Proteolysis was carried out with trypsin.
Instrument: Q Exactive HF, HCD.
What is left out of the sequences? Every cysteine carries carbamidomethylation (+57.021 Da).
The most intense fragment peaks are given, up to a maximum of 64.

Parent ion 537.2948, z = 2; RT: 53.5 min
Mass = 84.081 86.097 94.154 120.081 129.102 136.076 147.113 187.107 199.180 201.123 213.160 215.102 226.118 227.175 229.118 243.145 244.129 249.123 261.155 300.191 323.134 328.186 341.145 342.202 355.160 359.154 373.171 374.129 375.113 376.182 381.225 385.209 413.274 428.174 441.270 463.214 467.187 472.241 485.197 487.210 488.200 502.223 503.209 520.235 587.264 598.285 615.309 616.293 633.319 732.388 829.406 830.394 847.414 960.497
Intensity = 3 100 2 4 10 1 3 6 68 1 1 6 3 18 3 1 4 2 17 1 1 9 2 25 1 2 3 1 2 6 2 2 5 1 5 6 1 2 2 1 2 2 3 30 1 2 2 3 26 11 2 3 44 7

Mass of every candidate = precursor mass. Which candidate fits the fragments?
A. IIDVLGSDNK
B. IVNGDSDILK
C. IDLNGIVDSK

A
Matched b and y ions stand at 12 for A, 3 for B and 5 for C.

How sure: 0.99
Annotated peaks: 84.081 [imm K-NH3], 86.097 [imm L/I], 129.102 [y1-H2O], 147.113 [y1], 187.107 [int DV-CO], 199.180 [a2], 201.123 [int ID-CO], 213.160 [int VL], 215.102 [int DV], 227.175 [b2], 229.118 [int ID], 243.145 [y2-H2O], 244.129 [y2-NH3], 261.155 [y2], 328.186 [int IDV], 342.202 [b3], 359.154 [y3-NH3], 373.171 [int LGSD], 374.129 [int GSDN], 376.182 [y3], 385.209 [int DVLG], 413.274 [a4], 441.270 [b4], 463.214 [y4], 472.241 [y9-NH3²⁺], 502.223 [y5-H2O], 503.209 [y5-NH3], 520.235 [y5], 615.309 [y6-H2O], 616.293 [y6-NH3], 633.319 [y6], 732.388 [y7], 829.406 [y8-H2O], 830.394 [y8-NH3], 847.414 [y8], 960.497 [y9]